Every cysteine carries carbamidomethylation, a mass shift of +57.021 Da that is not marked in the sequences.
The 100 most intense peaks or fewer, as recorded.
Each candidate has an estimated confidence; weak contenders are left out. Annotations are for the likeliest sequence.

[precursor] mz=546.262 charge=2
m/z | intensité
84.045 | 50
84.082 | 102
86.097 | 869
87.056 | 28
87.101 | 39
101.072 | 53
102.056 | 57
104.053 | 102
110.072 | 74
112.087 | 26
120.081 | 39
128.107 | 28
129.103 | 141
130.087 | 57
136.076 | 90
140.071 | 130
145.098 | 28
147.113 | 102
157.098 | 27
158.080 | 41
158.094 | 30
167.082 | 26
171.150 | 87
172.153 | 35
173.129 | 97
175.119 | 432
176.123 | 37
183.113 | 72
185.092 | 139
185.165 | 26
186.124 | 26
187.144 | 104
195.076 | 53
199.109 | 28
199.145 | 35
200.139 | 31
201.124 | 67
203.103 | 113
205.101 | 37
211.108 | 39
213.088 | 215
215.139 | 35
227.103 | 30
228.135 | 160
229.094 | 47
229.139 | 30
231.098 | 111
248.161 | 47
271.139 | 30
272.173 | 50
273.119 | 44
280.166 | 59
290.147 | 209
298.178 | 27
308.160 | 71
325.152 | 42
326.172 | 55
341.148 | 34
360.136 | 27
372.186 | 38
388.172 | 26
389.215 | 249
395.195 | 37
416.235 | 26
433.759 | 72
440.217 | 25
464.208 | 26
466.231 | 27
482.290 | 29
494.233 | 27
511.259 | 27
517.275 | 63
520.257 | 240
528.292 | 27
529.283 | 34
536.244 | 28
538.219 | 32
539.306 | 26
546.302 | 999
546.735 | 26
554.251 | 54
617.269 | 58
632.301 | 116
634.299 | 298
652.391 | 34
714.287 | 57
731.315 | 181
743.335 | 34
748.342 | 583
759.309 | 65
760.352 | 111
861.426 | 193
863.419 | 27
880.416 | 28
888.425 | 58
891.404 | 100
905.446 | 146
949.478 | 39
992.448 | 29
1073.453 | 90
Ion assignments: y1 +R at 175.119, y2 +D at 290.147, y3 +V at 389.215, y4 +M at 520.257, y5 +N at 634.299, y6 +N at 748.342, y7 +I at 861.426, b2 +ET at 231.098, y1-NH3 at 158.094, y2-NH3 at 273.119, y3-NH3 at 372.186, y5-NH3 at 617.269, y6-NH3 at 731.315, b2-H2O at 213.088, b3-H2O at 326.172, b4-H2O at 440.217, a1 at 102.056, a2 at 203.103, internal-TI-CO at 187.144, internal-IN-CO at 200.139, internal-TI at 215.139, internal-IN at 228.135, internal-NN at 229.094, internal-NNM at 360.136, E-H2O immonium at 84.045, L/I immonium at 86.097, N immonium at 87.056, M immonium at 104.053, R-NH3 immonium at 112.087, L/I immonium M+1 at 87.101, y1 M+1 at 176.123, internal-IN M+1 at 229.139
Suggested sequence: ETINNMVDR (confidence 99%)
Monoisotopic mass: 1090.5077 Da
Explained intensity: 51%
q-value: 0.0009
Species: Sordaria macrospora
Neutral mass: 1090.509 Da

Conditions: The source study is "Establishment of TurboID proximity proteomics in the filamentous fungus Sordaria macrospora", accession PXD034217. The biological source of the sample is Sordaria macrospora. The protease here was trypsin. Run on Q Exactive HF. The peak lists were processed by MaxQuant, which moves fragments of known charge to their 1+ m/z.